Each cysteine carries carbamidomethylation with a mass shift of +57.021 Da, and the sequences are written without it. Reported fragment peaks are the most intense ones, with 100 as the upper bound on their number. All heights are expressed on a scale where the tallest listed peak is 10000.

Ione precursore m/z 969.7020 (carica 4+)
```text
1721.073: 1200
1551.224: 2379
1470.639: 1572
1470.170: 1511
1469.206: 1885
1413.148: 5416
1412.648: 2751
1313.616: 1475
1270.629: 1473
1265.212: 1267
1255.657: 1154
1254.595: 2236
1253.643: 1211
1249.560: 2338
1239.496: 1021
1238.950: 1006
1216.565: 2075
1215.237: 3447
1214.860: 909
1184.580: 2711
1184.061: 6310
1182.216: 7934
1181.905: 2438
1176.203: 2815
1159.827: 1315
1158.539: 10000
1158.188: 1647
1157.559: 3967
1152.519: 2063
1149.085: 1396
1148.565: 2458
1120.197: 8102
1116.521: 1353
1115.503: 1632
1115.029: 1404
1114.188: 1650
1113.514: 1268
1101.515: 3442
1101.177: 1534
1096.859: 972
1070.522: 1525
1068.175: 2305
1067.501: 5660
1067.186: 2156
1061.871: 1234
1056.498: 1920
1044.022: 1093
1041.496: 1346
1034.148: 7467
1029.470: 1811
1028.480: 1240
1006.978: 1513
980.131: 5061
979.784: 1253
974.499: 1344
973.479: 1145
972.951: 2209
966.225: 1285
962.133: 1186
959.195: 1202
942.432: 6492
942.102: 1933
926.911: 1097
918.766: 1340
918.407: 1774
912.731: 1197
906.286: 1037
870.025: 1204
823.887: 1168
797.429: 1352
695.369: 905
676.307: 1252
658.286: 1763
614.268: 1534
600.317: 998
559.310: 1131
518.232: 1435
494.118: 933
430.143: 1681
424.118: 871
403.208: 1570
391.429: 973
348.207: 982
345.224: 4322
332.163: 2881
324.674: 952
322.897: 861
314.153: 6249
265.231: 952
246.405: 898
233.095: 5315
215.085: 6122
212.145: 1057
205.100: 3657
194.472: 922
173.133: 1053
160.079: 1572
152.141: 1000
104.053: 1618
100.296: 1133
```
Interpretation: MTVADGTVYIAQQ[+0.9840]MHFHWGGASSEISGSEHTVDGIR
Estimated confidence: 0.40
Lower-ranked matches: MTVADGTVYIAQQMHFHWGGASSEISGSEHTVDGIR picked at isotope +1 (0.35); MTVADGTVYIAQ[+0.9840]QMHFHWGGASSEISGSEHTVDGIR (0.25)
Protein: Carbonic anhydrase 6 (CA6, P23280) | Protein positions: 97-132 | Organism: Homo sapiens | Precursor neutral mass: 3874.779 Da
Labelled peaks, taking the likeliest candidate: y3 = 345.224, y5 = 559.310, y7 = 797.429, y10 = 1070.522, y11 = 1157.559, y12 = 1270.629, y19^2+ = 972.951, y20^2+ = 1041.496, y21^2+ = 1115.029, y24^2+ = 1313.616, y25^3+ = 918.766, y26^2+ = 1413.148, y26^3+ = 942.432, y27^3+ = 980.131, y28^2+ = 1551.224, y29^3+ = 1067.501, y30^3+ = 1101.177, y31^3+ = 1120.197, y32^3+ = 1158.539, y33^3+ = 1182.216, y34^3+ = 1215.237, b2 = 233.095, b3 = 332.163, b4 = 403.208, b5 = 518.232, b7 = 676.307, b20^2+ = 1116.521, b2-H2O = 215.085, b3-H2O = 314.153, b7-H2O = 658.286, a2 = 205.100, immonium M = 104.053, y30^3+ iso1 = 1101.515

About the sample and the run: The sample is from Homo sapiens. Digestion enzyme: trypsin. Peptide fragmentation: HCD.